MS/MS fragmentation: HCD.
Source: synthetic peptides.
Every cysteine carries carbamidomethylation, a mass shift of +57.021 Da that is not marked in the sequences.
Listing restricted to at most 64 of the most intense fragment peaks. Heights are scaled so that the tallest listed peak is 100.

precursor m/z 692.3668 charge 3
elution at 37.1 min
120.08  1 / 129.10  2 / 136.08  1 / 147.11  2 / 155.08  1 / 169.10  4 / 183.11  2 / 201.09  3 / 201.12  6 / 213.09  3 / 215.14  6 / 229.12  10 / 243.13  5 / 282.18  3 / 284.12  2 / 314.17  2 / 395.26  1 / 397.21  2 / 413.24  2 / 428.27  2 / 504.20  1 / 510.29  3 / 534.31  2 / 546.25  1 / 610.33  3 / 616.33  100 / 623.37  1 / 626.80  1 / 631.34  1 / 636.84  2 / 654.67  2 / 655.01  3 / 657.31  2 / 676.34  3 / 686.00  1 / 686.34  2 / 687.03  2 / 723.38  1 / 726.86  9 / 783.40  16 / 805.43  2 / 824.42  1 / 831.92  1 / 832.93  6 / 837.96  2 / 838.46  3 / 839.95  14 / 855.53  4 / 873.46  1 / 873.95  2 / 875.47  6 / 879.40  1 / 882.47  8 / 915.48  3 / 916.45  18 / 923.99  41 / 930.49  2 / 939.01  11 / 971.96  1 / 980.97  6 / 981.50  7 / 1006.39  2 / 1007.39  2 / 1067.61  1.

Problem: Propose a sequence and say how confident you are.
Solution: IDPALLTVTSGKSIDDNSTK
Confidence: 0.99
Alternative assignments: -

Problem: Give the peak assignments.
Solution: {"y1": 147.11, "y8": 879.40, "y12^2": 626.80, "y13^2": 676.34, "y14^2": 726.86, "y15^2": 783.40, "y16^2": 839.95, "y17^2": 875.47, "y18^2": 923.99, "y18^3": 616.33, "y19^2": 981.50, "y19^3": 654.67, "b2": 229.12, "b4": 397.21, "b5": 510.29, "b6": 623.37, "y1-H2O": 129.10, "y5-H2O": 546.25, "y18-NH3^2": 915.48, "b16-NH3^2": 805.43, "a2": 201.12, "internal-PAL": 282.18, "internal-DPA": 284.12, "internal-PALL": 395.26, "y19^3 13C": 655.01}